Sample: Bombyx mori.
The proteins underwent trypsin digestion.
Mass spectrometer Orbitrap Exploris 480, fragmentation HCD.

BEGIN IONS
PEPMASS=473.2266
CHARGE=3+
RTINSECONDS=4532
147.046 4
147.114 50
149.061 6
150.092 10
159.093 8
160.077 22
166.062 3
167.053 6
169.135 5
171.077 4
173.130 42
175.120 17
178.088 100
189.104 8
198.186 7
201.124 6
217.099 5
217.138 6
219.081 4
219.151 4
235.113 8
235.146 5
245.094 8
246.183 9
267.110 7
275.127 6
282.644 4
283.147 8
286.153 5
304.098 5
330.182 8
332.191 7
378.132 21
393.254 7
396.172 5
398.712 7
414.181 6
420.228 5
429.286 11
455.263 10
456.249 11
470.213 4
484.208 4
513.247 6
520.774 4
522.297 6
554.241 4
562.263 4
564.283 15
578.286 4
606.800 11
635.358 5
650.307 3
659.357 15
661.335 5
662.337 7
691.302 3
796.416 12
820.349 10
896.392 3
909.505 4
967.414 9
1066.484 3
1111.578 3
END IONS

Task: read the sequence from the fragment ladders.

The precursor is at m/z 473.2266, its charge is 3+, and its neutral mass is 1416.658 Da.

The y-ion series, read from the C-terminus, with a start of 19.018 (water plus a proton):
y1 147.114: +128.096 = K
y2 246.183: +99.069 = V
y3 393.254: +147.071 = F
y4 522.297: +129.043 = E
y5 659.357: +137.060 = H
y6 796.416: +137.059 = H
y7 909.505: +113.089 = L/I
What remains between the final y ion and the whole peptide (MH+)? 508.16 = a gap, not read here

Partial sequence: {508.16}LHHEFVK. Leu and Ile weigh the same, so both are written L.

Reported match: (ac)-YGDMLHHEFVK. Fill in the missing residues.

(ac)-YGDM weighs 508.163, for the gap of 508.16.
The whole peptide comes to 1416.650 Da, against 1416.658 measured.

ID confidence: probable
Assignments: 178.088 -> a1+, 147.114 -> y1+, 378.132 -> b3+, 659.357 -> y5+, 796.416 -> y6+, 606.800 -> y10++, 246.183 -> y2+, 245.094 -> b2-H2O+, 330.182 -> y5++, 398.712 -> y6++, 393.254 -> y3+, 267.110 -> int. HE, 275.127 -> int. HH, 414.181 -> int. HEF, 513.247 -> int. HEFV, 522.297 -> y4+, 304.098 -> int. GDM, 396.172 -> int. HEF-H2O, 578.286 -> y9++, 909.505 -> y7+, 520.774 -> y8++